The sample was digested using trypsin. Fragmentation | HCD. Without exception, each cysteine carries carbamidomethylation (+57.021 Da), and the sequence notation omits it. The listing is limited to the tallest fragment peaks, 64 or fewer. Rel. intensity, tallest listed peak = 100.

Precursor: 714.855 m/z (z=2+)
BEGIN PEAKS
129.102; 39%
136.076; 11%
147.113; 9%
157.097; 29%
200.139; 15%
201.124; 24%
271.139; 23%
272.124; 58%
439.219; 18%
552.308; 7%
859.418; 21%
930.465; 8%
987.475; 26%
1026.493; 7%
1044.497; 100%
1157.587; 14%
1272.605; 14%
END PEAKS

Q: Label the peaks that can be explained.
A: y1 +K 147.113; y3 +YE 439.219; y4 +I 552.308; y7 +GSY 859.418; y9 +GA 987.475; y10 +G 1044.497; y11 +I 1157.587; y12 +N[Deamidated] 1272.605; b2 +GV 157.097; b3 +N[Deamidated] 272.124; y10-H2O 1026.493; a2 129.102; imm. Y 136.076

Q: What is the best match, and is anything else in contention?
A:
1. GVN[Deamidated]IGGAGSYIYEK | secure

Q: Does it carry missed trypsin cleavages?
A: None.

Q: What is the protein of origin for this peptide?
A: Cysteine-rich protein 2 (CRIP2, P52943), residues 66 to 79.

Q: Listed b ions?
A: b2 and b3.

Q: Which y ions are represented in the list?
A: y1, y3, y4, y7, y9, y10, y11 and y12.